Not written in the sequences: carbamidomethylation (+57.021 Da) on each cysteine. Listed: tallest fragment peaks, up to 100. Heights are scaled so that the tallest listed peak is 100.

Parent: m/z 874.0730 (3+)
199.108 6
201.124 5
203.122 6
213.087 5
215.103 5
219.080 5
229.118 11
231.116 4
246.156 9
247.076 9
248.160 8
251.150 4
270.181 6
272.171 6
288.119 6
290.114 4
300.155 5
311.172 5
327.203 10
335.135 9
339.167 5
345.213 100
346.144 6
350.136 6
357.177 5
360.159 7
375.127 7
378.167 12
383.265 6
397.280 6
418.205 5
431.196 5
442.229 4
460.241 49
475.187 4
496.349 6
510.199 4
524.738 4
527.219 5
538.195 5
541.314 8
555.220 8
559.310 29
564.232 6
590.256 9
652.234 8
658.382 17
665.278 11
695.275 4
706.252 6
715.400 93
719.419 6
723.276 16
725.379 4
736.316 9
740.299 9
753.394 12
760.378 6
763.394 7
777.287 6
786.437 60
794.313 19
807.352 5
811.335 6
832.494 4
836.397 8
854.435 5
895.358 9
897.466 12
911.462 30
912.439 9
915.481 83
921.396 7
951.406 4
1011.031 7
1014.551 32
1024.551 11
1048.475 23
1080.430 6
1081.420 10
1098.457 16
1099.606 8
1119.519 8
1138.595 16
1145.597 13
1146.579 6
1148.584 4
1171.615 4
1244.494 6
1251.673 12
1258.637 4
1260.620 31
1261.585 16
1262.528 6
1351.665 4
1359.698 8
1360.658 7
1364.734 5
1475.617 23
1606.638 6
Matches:
- GNYGYNAATGEYVDMVEAGVVDPTK (confidence 99%)
Mods: none
Elemental formula: C114H170N28O41S
Intensity explained: 69%
Backbone bonds with an ion: 17 of 24
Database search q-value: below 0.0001
Residues whose order the peaks leave open: G1-Y3, G4-Y5, N6-A7, T9-E11, T24-K25
Peak identities:
int(PT) 199.108
int(VE-CO) 201.124
int(MV-CO) 203.122
int(DP) 213.087
int(VD) 215.103
int(DM-CO) 219.080
int(VE) 229.118
int(MV) 231.116
int(DM) 247.076
y2 248.160
int(TGE) 288.119
int(VEA) 300.155
y3-H2O 327.203
b3 335.135
y3 345.213
int(VDM) 346.144
int(GEY) 350.136
int(VEAG) 357.177
int(MVE) 360.159
b4-NH3 375.127
int(YVD) 378.167
int(MVEA) 431.196
y4-H2O 442.229
y4 460.241
int(DMVE) 475.187
b5-NH3 538.195
b5 555.220
y5 559.310
b6-NH3 652.234
y6 658.382
y7 715.400
b7-NH3 723.276
b7 740.299
y8 786.437
b8-NH3 794.313
b8 811.335
b9-NH3 895.358
y9-H2O 897.466
y9 915.481
b10-H2O 951.406
y10 1014.551
b11-H2O 1080.430
b11-NH3 1081.420
b11 1098.457
y11 1145.597
b12-NH3 1244.494
y12 1260.620
y13 1359.698
b14 1475.617
b15 1606.638

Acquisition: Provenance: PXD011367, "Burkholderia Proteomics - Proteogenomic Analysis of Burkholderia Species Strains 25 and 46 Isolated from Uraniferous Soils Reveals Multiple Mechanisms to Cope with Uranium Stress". The origin of the sample is Burkholderia sp. H5.7(2011). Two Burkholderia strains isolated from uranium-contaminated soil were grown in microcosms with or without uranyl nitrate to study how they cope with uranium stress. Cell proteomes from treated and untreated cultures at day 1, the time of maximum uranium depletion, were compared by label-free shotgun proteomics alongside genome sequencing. Conditions of this sample: strain: SRS-46; genome: SAMN08567954; material: cells; treatment: untreated (no uranium); dose: 0 µM uranium; time: 1 day; medium: 4 M medium with 0.04% yeast extract. Peptides were produced with trypsin as the protease. Instrument of acquisition: Q Exactive.